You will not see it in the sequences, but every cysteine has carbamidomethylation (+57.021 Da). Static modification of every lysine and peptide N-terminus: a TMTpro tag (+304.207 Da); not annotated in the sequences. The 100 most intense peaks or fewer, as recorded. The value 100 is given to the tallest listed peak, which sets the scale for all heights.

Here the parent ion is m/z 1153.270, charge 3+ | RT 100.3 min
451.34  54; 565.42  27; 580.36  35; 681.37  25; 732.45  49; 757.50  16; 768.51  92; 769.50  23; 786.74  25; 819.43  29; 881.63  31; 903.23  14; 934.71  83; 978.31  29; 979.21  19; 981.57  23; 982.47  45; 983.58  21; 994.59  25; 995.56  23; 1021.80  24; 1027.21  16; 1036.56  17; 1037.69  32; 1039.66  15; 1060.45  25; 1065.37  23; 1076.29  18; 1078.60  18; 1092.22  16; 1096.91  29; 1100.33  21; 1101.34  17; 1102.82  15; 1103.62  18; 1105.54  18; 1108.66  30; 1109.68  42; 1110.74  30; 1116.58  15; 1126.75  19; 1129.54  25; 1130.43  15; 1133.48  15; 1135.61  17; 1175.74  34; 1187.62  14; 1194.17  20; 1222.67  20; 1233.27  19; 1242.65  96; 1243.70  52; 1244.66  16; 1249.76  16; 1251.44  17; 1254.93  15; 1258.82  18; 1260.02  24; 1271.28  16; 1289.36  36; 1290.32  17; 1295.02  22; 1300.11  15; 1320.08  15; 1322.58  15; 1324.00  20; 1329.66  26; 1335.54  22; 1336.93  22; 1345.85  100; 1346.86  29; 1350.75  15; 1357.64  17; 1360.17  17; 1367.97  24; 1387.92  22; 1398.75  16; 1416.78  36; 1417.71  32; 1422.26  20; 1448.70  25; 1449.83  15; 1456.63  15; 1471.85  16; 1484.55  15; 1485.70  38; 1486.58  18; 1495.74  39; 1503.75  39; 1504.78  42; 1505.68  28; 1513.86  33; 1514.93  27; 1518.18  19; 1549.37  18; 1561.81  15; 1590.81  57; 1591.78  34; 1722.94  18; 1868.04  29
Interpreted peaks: 451.34 = y(1)+, 580.36 = y(2)+, 681.37 = y(3)+, 768.51 = y(4)+, 881.63 = y(5)+, 994.59 = y(6)+, 1109.68 = y(7)+, 1222.67 = y(8)+, 1350.75 = y(9)+, 1513.86 = y(10)+, 757.50 = y(10)++, 1868.04 = y(14)+, 934.71 = y(14)++, 978.31 = y(15)++, 1021.80 = y(16)++, 1065.37 = y(17)++, 1108.66 = y(18)++, 1320.08 = y(21)++, 819.43 = b(5)+, 982.47 = b(6)+, 1129.54 = b(7)+, 1242.65 = b(8)+, 1329.66 = b(9)+, 1416.78 = b(10)+, 1503.75 = b(11)+, 1590.81 = b(12)+, 1289.36 = b(21)++, 1345.85 = b(22)++, 1398.75 = b(10)-H2O+, 1485.70 = b(11)-H2O+, 1336.93 = b(22)-H2O++, 769.50 = y(4)+ 13C, 983.58 = b(6)+ 13C, 1110.74 = y(7)+ 13C, 1130.43 = b(7)+ 13C, 1243.70 = b(8)+ 13C, 1417.71 = b(10)+ 13C, 1486.58 = b(11)-H2O+ 13C, 1514.93 = y(10)+ 13C, 1591.78 = b(12)+ 13C
Hits:
#1 GNDVEYFISSSSPSGLYQLDLLSTEK, probability 99%
Theoretical neutral mass: 3456.7797 Da
Explained intensity: 54%
Protein match: Protein NDNF (NDNF, Q8TB73)
Protein positions: 130-155
Taxon: Homo sapiens
Precursor neutral mass: 3456.788 Da
Order taken from the database: G1-E5, P13-L16

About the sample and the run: Organism: Homo sapiens. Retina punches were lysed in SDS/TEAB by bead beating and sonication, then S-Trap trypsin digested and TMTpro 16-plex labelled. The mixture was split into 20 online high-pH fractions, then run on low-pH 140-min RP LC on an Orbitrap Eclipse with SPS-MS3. Sample details: material: retina (macular punch inferior to fovea); mixed in multiplex: post-mortem interval 12 h and 18 h, 7 donors; fraction: high pH fraction 29% acetonitrile. The proteins had been digested by trypsin. Instrument used: Orbitrap Eclipse. Fragmentation used: CID. Fragment masses are of low resolution, good to about 0.5 m/z.